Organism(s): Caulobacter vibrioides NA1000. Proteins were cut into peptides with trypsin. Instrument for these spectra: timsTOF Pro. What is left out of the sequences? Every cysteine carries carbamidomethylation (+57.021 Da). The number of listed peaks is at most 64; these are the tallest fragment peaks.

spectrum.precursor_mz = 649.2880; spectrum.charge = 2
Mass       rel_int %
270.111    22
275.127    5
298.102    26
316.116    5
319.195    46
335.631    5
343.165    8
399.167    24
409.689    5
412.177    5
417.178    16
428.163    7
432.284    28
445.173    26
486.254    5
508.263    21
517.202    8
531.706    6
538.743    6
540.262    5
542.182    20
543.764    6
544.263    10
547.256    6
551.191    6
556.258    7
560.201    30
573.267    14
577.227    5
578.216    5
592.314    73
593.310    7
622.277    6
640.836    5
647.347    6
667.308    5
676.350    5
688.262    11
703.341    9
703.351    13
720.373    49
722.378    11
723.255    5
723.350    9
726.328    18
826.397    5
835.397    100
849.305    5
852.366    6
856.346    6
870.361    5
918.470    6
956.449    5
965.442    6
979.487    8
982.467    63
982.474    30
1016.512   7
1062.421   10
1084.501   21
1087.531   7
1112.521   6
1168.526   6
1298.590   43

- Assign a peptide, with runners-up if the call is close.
  1. EGEFDQCLTAK 99%

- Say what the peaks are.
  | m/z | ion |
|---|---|
| 298.102 | b3-H2O |
| 316.116 | b3 |
| 319.195 | y3 |
| 409.689 | y7-NH3++ |
| 432.284 | y4 |
| 445.173 | b4-H2O |
| 547.256 | y9-H2O++ |
| 551.191 | internal-FDQC |
| 556.258 | y9++ |
| 560.201 | b5-H2O |
| 578.216 | b5 |
| 592.314 | y5 |
| 688.262 | b6-H2O |
| 703.341 | y6-NH3 |
| 720.373 | y6 |
| 835.397 | y7 |
| 965.442 | y8-NH3 |
| 982.467 | y8 |
| 1062.421 | b9-H2O |
| 1168.526 | y10 |

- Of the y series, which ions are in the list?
  y3, y4, y5, y6, y7, y8, y9 and y10.

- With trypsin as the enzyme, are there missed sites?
  None present.

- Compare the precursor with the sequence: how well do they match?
  The calculated value is m/z 649.2901, and the resulting error is -3.2 ppm.